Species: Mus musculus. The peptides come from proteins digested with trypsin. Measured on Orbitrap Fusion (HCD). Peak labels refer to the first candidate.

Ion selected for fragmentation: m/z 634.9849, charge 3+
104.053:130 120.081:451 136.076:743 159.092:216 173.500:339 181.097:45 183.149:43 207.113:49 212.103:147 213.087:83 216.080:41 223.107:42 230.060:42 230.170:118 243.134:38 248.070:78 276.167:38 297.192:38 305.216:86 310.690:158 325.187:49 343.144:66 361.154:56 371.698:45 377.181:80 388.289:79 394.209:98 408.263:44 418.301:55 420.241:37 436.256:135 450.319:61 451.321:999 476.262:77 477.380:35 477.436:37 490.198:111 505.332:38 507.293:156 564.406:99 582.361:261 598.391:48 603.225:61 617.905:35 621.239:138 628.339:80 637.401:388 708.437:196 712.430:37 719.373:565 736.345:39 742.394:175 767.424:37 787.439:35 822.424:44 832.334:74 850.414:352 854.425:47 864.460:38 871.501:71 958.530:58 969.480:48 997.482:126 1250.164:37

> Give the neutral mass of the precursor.
Result 1901.933 Da; calc: (m/z − 1.00728) × 3.

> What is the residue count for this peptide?
It contains 13 residues.

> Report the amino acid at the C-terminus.
K, lysine.

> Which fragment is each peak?
104.053 -> imm. M; 136.076 -> imm. Y; 159.092 -> imm. W; 212.103 -> internal PN; 230.060 -> b2-H2O; 243.134 -> internal IE; 248.070 -> b2; 305.216 -> intact tag; 310.690 -> y2-NH3(2+); 325.187 -> internal PNI; 343.144 -> b3-H2O; 361.154 -> b3; 436.256 -> y4(2+); 451.321 -> y1; 490.198 -> b4; 603.225 -> b5-H2O; 621.239 -> b5; 637.401 -> y2; 708.437 -> y3; 832.334 -> b7; 871.501 -> y4; 958.530 -> y5

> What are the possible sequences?
C(+57.02)SIEMPNISYAWK(+304.21)
Assignment confidence: 99%
Not ruled out: none close

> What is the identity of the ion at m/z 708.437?
That's y3 at m/z 708.437, in other words the last 3 residues (AWK), charge 1+.

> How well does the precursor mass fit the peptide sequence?
m/z calculated: 634.9853. Resulting error: -0.6 ppm.

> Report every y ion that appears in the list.
y1, y2, y3, y4 and y5.

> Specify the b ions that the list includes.
b2, b3, b4, b5 and b7.